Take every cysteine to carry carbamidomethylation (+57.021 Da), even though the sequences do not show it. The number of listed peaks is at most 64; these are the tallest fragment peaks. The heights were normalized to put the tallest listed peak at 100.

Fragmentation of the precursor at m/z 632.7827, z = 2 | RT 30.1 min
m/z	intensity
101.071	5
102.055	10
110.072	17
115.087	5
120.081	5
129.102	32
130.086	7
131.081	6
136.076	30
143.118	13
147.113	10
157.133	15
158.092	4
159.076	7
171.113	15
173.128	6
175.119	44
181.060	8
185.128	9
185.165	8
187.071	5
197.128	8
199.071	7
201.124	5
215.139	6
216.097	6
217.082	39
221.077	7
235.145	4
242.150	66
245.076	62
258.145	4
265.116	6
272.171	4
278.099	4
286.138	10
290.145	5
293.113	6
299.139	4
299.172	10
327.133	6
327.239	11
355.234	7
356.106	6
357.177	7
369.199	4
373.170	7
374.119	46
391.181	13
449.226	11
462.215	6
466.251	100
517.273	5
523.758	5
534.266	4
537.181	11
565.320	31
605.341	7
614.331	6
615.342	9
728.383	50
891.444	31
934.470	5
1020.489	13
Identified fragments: 175.119 (y1 +R), 369.199 (y3 +GH), 466.251 (y4 +P), 565.320 (y5 +V), 728.383 (y6 +Y), 891.444 (y7 +Y), 1020.489 (y8 +E), 245.076 (b2 +DE), 374.119 (b3 +E), 537.181 (b4 +Y), 158.092 (y1-17), 449.226 (y4-17), 356.106 (b3-18), 217.082 (a2), 197.128 (internal-VP), 265.116 (internal-EY-28), 293.113 (internal-EY), 299.139 (internal-YY-28), 327.133 (internal-YY), 102.055 (immonium E), 110.072 (immonium H), 136.076 (immonium Y)
Likeliest peptide: DEEYYVPGHR [very strong]
Chemical formula: C56H77N15O19 | Bonds covered: 7 of 9 | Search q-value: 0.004 | Protein match: Oxalate oxidoreductase subunit beta (Moth_1591, Q2RI42)

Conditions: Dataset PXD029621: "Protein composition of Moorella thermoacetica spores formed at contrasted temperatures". The sample was obtained from Moorella thermoacetica ATCC 39073. Conditions of this sample: strain: ATCC 39073; material: spores; treatment: sporulation at 55 °C; medium: meat liver agar; extract: total spore protein extract. Enzymatic digestion was performed using trypsin. The fragmentation method was HCD, and the measurements were made on Exactive Plus.